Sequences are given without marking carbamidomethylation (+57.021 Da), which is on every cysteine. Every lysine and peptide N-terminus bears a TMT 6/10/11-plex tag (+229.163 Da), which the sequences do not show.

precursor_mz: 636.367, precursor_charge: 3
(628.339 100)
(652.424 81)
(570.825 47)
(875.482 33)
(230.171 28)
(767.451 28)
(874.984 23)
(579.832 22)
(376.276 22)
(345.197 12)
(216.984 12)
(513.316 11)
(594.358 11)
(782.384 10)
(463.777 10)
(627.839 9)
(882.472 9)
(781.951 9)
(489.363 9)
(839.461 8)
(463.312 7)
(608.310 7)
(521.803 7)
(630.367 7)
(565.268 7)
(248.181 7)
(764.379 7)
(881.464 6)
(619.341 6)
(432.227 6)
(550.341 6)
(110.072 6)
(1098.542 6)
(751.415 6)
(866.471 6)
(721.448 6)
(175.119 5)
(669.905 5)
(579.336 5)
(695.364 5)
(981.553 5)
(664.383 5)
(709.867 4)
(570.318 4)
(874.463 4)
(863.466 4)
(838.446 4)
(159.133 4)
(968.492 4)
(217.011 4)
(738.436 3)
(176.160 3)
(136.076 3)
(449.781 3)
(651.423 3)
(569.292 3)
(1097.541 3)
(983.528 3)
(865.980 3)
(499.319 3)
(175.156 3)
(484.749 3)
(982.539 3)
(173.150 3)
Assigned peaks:
ion	m/z
y1 +K	376.28
y2 +L	489.36
y3 +Y	652.42
y4 +N(+0.98)	767.45
y5 +D	882.47
y6 +V	981.55
y7(2+) +K	669.91
y8(2+) +H	738.44
y9(2+) +S	781.95
b1 +D	345.20
b2 +S	432.23
b3 +H	569.29
b4(2+) +K	463.78
b5(2+) +V	513.32
b6(2+) +D	570.83
b7(2+) +N(+0.98)	628.34
b8(2+) +Y	709.87
prec-H2O(3+)	630.37
imm. H	110.07
imm. Y	136.08
cleaved tag	230.17
Best match: DSHKVDN(+0.98)YLK
ID confidence: 99%
Next best: none close
Mods: deamidation on N7
Bonds covered: 9 of 9
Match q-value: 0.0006
Source protein: Prolactin (Prl, P01237)
Taxon: Rattus norvegicus
Residues the ladder does not order: none

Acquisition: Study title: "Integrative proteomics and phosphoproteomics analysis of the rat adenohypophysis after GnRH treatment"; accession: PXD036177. The origin of the sample is Rattus norvegicus. Recorded for this sample: material: adenohypophysis; multiplexed conditions: negative control and GnRH (gonadorelin) treated. The proteins underwent trypsin digestion. Instrument: Q Exactive HF (fragmentation by HCD).